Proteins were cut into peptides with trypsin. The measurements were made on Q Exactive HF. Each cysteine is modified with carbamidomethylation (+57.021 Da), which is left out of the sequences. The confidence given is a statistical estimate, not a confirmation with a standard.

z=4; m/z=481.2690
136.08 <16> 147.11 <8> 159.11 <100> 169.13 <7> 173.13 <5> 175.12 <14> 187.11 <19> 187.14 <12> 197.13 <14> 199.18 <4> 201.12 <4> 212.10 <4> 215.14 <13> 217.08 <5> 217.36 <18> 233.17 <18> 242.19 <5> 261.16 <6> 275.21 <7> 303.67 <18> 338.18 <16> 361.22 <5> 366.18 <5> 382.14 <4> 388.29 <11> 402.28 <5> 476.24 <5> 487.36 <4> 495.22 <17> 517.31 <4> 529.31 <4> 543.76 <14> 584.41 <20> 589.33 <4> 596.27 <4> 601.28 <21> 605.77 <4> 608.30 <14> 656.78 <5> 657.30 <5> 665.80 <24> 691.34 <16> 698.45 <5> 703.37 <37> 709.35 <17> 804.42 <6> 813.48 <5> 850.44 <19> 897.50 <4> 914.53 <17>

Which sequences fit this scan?
  SVIDHEITITDNPVLKK | very high

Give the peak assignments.
147.11: y1; 159.11: a2; 187.11: b2; 275.21: y2; 366.18: internal IDH; 382.14: internal DHE; 388.29: y3; 487.36: y4; 495.22: internal IDHE; 584.41: y5; 698.45: y6; 709.35: b13-H2O^2; 813.48: y7; 897.50: y8-NH3; 914.53: y8

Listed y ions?
y1, y2, y3, y4, y5, y6, y7 and y8.

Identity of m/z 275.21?
Ion y2 is the peak at m/z 275.21: the last 2 residues (KK), charge 1+.

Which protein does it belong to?
Helix-turn-helix transcriptional regulator (IGS65_003300, A0AAX1K4U6), residues 67 to 83.

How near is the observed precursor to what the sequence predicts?
The theoretical m/z is 481.2703, which gives an error of -2.7 ppm.